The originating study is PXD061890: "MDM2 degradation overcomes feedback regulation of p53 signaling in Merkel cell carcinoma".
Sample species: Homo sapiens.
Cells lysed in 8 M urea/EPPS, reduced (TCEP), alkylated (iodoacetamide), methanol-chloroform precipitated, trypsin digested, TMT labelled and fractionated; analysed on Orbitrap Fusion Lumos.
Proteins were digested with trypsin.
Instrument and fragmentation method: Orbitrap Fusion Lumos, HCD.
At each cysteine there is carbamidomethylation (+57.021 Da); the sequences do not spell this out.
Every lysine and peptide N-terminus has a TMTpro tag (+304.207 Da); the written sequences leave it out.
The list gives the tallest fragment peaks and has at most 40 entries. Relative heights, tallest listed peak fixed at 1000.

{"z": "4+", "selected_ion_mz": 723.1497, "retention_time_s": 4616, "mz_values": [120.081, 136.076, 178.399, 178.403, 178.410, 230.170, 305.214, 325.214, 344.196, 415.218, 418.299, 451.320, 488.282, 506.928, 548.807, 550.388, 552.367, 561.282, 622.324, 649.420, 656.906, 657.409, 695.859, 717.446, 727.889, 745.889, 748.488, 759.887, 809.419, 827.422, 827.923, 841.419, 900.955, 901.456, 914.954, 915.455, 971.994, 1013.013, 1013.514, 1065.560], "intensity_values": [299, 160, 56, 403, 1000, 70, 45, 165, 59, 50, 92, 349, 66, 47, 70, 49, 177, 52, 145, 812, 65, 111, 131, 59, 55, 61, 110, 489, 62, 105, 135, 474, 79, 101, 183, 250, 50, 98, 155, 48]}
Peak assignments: imm F 120.081; imm Y 136.076; cleaved tag 305.214; y3^2 325.214; b1 418.299; y1 451.320; b7^2 548.807; y2 552.367; b8^2 622.324; y3 649.420; b9^2 695.859; b4 717.446; y4 748.488; b10^2 759.887; b11^2 841.419; b12^2 914.954; b12^2 13C 915.455; b14-18^2 1013.013; b14-17^2 1013.514
Peptide candidates:
1. IAIDHNQM[Oxidation]FQYFITVVPTK - confident, 99%
Modifications: oxidation on M8 | Molecular formula: C122[13C]14H211N27[15N]4O35S | Precursor mass error: -2.0 ppm | Matched intensity: 61% | Protein: Endoplasmic reticulum-Golgi intermediate compartment protein 2 (ERGIC2, Q96RQ1) | Protein positions: 239-257